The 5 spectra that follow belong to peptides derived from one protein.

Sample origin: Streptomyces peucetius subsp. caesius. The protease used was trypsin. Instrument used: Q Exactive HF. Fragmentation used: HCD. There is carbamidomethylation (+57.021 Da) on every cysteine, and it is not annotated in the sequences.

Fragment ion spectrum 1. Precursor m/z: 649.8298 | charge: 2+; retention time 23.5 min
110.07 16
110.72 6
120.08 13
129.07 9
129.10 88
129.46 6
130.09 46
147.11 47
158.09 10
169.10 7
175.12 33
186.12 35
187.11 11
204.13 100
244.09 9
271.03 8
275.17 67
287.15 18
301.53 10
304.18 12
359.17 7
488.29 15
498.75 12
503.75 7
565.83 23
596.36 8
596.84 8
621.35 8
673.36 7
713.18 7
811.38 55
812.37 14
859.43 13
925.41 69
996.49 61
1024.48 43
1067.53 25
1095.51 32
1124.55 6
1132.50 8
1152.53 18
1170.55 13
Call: FRYQTDGGVAGK
Chance of being right: 99%
Peak identities:
y1	147.11
y2	204.13
y3	275.17
y6	488.29
b2	304.18
b6	811.38
b8	925.41
b9	1024.48
b10	1095.51
b11	1152.53
y1-H2O	129.10
y1-NH3	130.09
y2-H2O	186.12
y2-NH3	187.11
b2-NH3	287.15
b9-H2O²⁺	503.75
a9	996.49
a10	1067.53
a11	1124.55
int. AG	129.07
Imm-F	120.08

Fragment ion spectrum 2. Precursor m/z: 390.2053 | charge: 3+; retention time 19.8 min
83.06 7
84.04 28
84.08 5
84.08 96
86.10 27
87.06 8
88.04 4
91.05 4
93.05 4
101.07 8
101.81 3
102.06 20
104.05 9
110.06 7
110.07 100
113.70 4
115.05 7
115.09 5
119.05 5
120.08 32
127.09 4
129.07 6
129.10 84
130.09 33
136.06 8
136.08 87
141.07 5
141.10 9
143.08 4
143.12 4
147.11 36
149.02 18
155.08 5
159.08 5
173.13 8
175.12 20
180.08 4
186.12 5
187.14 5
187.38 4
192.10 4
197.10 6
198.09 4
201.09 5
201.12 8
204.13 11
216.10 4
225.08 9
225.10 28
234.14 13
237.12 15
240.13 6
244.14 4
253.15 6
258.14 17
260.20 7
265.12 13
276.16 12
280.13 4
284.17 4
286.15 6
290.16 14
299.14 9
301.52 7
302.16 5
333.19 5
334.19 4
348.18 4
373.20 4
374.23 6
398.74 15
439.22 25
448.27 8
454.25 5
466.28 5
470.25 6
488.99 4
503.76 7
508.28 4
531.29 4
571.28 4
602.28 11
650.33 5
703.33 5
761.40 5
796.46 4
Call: HSLKTYYEK
Chance of being right: 99%
Peak identities:
y1	147.11
y2	276.16
y3	439.22
y4	602.28
y5	703.33
b2	225.10
b4	466.28
b5²⁺	284.17
y1-H2O	129.10
y1-NH3	130.09
y2-H2O	258.14
b4-H2O	448.27
a2	197.10
Imm-E-H2O	84.04
Imm-K-NH3	84.08
Imm-L/I	86.10
Imm-E	102.06
Imm-H	110.07
Imm-Y	136.08

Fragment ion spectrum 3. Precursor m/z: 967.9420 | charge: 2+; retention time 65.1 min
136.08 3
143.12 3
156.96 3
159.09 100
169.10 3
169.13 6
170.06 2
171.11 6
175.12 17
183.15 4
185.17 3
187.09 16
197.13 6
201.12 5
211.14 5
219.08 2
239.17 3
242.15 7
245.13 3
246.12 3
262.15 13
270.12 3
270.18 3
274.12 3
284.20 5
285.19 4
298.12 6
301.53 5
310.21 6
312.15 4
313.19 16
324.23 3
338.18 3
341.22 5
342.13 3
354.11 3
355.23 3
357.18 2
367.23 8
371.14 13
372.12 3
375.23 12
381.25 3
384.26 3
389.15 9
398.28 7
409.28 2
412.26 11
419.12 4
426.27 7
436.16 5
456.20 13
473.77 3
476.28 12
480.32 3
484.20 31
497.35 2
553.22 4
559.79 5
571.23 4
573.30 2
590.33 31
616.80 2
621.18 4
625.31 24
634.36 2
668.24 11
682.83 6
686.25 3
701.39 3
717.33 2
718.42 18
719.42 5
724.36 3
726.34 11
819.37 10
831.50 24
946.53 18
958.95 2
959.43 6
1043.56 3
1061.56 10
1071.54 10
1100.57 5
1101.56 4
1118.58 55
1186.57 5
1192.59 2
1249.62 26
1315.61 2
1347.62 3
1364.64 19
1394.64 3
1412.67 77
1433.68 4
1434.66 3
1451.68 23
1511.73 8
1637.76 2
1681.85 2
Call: (-17.03)-QWWSDMGDDLKNTLSR
Chance of being right: 99%
Peak identities:
y1	175.12
y2	262.15
y3	375.23
y4	476.28
y5	590.33
y6	718.42
y7	831.50
y8	946.53
y8²⁺	473.77
y9	1061.56
y10	1118.58
y10²⁺	559.79
y11	1249.62
y11²⁺	625.31
y12	1364.64
y12²⁺	682.83
y13	1451.68
y13²⁺	726.34
y14	1637.76
b2	298.12
b3	484.20
b4	571.23
b5	686.25
y2-NH3	245.13
y5-NH3	573.30
y6-NH3	701.39
y9-H2O	1043.56
y10-H2O	1100.57
y10-NH3	1101.56
y11-NH3²⁺	616.80
y12-NH3	1347.62
y13-H2O	1433.68
y13-NH3	1434.66
y13-H2O²⁺	717.33
b4-H2O	553.22
b5-H2O	668.24
a2	270.12
a3	456.20
parent-NH3²⁺	959.43
int. LS	201.12
int. WS-CO	246.12
int. WS	274.12
int. DMGD	419.12
Imm-W	159.09

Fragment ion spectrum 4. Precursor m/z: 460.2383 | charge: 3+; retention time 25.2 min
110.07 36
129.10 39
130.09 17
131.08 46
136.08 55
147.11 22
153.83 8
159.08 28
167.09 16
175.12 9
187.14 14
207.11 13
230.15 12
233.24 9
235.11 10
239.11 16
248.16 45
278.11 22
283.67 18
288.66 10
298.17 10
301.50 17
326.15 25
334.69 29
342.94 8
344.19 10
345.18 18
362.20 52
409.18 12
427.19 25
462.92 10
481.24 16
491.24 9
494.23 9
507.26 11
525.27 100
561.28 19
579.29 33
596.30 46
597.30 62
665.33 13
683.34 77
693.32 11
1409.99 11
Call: STHTLGVSAYNTK
Chance of being right: 99%
Peak identities:
y1	147.11
y2	248.16
y3	362.20
y4	525.27
y5	596.30
y6	683.34
b3	326.15
b4	427.19
b6	597.30
y1-H2O	129.10
y1-NH3	130.09
y2-H2O	230.15
y3-H2O	344.19
y3-NH3	345.18
y4-H2O	507.26
y6-H2O	665.33
b4-H2O	409.18
b6-H2O	579.29
int. SA-CO	131.08
int. SA	159.08
int. AY	235.11
int. TH	239.11
int. YN	278.11
Imm-H	110.07
Imm-Y	136.08

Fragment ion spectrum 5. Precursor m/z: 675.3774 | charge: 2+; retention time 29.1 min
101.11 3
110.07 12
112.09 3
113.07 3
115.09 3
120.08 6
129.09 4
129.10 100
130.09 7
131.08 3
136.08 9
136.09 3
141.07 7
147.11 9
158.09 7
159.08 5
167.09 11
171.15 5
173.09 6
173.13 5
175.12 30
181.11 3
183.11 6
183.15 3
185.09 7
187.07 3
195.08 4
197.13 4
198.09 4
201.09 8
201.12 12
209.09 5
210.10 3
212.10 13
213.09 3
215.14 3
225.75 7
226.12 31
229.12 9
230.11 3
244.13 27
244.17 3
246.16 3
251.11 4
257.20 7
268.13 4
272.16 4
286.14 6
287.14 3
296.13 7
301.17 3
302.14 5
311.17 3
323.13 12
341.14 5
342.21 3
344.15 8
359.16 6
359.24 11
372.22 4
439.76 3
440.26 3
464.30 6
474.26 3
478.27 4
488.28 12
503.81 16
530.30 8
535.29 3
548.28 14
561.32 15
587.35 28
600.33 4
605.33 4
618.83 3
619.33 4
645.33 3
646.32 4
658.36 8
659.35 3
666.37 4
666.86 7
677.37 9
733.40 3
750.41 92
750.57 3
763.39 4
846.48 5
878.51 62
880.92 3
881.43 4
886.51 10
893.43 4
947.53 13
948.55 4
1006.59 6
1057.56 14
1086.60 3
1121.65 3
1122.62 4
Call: LDDKKYVELAR
Chance of being right: 99%
Peak identities:
y1	175.12
y2	246.16
y3	359.24
y4	488.28
y5	587.35
y6	750.41
y7	878.51
y7²⁺	439.76
y8	1006.59
y8²⁺	503.81
y9	1121.65
y9²⁺	561.32
y10²⁺	618.83
b2	229.12
b3	344.15
b5	600.33
y1-NH3	158.09
y3-NH3	342.21
y6-NH3	733.40
b9-H2O	1086.60
a2	201.12
parent-H2O²⁺	666.37
parent-NH3²⁺	666.86
int. DDK	359.16
int. DKK	372.22
int. DKKY	535.29
Imm-K	101.11
Imm-R-NH3	112.09
Imm-Y	136.08
y7²⁺ M+1	440.26
y10²⁺ M+1	619.33

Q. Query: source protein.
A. Immune inhibitor A (OGH68_13245, A0ABY6I6I0).

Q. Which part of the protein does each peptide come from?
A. LDDKKYVELAR (96-106), HSLKTYYEK (194-202), STHTLGVSAYNTK (438-450), QWWSDMGDDLKNTLSR (477-492), FRYQTDGGVAGK (579-590).

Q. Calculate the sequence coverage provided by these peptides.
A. 61 of 805 residues; coverage 8%.